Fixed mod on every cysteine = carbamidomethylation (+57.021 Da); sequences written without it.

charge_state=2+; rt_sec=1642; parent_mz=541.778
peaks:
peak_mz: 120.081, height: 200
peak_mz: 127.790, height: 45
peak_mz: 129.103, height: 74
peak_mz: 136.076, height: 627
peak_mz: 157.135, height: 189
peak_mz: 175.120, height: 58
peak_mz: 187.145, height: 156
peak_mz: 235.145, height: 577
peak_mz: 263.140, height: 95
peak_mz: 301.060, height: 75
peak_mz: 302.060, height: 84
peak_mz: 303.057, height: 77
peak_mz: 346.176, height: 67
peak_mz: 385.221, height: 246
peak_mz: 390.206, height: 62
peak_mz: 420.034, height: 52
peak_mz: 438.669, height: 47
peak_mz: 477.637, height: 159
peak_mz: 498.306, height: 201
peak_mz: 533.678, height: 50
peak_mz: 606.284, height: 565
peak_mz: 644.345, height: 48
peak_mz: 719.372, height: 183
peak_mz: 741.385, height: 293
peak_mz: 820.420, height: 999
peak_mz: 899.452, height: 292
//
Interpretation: YVTISETGGR
Est. probability: 99%
Modified residues: none; Molecular formula: C46H75N13O17; Calculated mass: 1081.5404 Da; Matched intensity: 57%; Source protein: GTP 3',8-cyclase (moaA, Q57DG3); Position in protein: 247-256; Species: Brucella abortus; Order not shown by the fragments: Y1-V2, S5-G9
Identified fragments: 136.076 Imm-Y, 175.120 y1, 235.145 a2, 263.140 b2, 346.176 b3-H2O, 606.284 y6, 719.372 y7, 820.420 y8

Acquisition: Material from Brucella abortus was analysed. Digestion: trypsin. Spectrometer: Q Exactive.